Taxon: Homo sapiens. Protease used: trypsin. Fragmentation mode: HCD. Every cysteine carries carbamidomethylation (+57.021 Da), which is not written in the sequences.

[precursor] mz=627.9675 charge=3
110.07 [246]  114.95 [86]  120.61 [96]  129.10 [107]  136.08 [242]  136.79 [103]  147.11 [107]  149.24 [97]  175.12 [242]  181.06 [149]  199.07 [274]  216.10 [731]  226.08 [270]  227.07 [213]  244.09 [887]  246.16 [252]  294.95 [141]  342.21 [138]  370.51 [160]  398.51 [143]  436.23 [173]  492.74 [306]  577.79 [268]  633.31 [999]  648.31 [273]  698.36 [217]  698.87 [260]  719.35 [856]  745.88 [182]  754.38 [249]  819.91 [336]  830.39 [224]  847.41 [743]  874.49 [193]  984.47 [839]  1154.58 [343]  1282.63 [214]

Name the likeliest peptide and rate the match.
NEDQIQGLHQACQ[Deamidated]LAR
Confidence: very strong, 99%
Other possibilities: n/a

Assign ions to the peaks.
110.07 = imm H; 175.12 = y(1); 216.10 = a(2); 226.08 = b(2)-H2O; 227.07 = b(2)-NH3; 244.09 = b(2); 246.16 = y(2); 342.21 = y(3)-NH3; 436.23 = internal QGLH; 492.74 = y(8) 2+; 577.79 = y(10) 2+; 633.31 = y(11)-NH3 2+; 648.31 = y(5); 698.36 = y(12) 2+; 719.35 = y(6); 819.91 = y(14) 2+; 830.39 = y(7)-NH3; 847.41 = y(7); 984.47 = y(8); 1154.58 = y(10); 1282.63 = y(11)